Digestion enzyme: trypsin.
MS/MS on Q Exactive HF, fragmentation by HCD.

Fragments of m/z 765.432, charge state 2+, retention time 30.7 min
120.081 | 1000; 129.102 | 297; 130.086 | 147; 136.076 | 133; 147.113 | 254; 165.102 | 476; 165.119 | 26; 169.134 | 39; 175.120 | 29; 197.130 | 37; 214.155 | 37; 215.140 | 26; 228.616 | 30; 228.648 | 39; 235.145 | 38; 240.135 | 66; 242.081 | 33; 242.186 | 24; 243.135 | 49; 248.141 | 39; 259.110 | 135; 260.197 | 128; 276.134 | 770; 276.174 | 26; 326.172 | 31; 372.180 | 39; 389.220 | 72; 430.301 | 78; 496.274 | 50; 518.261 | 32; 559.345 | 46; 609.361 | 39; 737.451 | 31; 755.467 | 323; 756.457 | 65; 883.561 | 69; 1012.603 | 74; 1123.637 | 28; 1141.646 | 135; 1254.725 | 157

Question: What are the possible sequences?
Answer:
  FQIEEKPVEGLLK: secure

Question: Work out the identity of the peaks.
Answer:
m/z 120.081: immonium F
m/z 129.102: y1-H2O+
m/z 130.086: y1-NH3+
m/z 147.113: y1+
m/z 169.134: int PV-CO
m/z 197.130: int PV
m/z 215.140: int IE-CO
m/z 242.186: y2-H2O+
m/z 243.135: int IE
m/z 248.141: a2+
m/z 259.110: b2-NH3+
m/z 260.197: y2+
m/z 276.134: b2+
m/z 326.172: int PVE
m/z 389.220: b3+
m/z 430.301: y4+
m/z 496.274: int PVEGL
m/z 518.261: b4+
m/z 559.345: y5+
m/z 609.361: int PVEGLL
m/z 737.451: y7-H2O+
m/z 755.467: y7+
m/z 883.561: y8+
m/z 1012.603: y9+
m/z 1123.637: y10-H2O+
m/z 1141.646: y10+
m/z 1254.725: y11+

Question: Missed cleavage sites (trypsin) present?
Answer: There are none.

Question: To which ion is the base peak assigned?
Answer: That peak, m/z 120.081, is immonium F: the immonium ion of phenylalanine.

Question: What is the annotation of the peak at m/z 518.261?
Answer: The signal at m/z 518.261 corresponds to b4+, namely the first 4 residues (FQIE), charge 1+.

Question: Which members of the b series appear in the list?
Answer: b2, b3 and b4.